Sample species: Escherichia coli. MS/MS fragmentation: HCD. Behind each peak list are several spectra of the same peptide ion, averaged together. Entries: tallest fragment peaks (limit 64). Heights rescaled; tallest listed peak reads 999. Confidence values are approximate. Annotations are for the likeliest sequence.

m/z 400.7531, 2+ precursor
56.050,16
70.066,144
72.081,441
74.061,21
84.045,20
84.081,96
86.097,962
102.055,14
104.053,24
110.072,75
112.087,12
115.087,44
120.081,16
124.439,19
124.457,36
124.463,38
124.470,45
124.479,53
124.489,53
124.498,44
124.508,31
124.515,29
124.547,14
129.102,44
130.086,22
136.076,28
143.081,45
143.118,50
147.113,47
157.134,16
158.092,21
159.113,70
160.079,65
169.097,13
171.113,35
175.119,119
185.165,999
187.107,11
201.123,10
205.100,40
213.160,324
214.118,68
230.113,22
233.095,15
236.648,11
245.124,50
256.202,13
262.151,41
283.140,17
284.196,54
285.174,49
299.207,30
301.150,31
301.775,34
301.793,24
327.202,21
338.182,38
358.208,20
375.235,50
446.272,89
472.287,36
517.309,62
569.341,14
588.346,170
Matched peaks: 175.119 -> y1 +R | 262.151 -> y2 +S | 375.235 -> y3 +I | 446.272 -> y4 +A | 517.309 -> y5 +A | 588.346 -> y6 +A | 213.160 -> b2 +LV | 284.196 -> b3 +A | 158.092 -> y1-NH3 | 245.124 -> y2-NH3 | 358.208 -> y3-NH3 | 185.165 -> a2 | 256.202 -> a3 | 115.087 -> internal-AA-CO | 143.081 -> internal-AA | 143.118 -> internal-VA-CO | 171.113 -> internal-VA | 201.123 -> internal-IS | 214.118 -> internal-AAA | 327.202 -> internal-AAAI | 72.081 -> imm. V | 86.097 -> imm. L/I | 112.087 -> imm. R-NH3
What it could be:
  LVAAAISR, probability 99%
Modifications: none | Elemental formula: C35H65N11O10 | Monoisotopic mass: 799.4916 Da | Bonds covered: 6 of 7 | Protein: UDP-N-acetylglucosamine 1-carboxyvinyltransferase (murA, P0A749) | Position in protein: 239-246 | Organism: Escherichia coli | Order taken from the database: L1-V2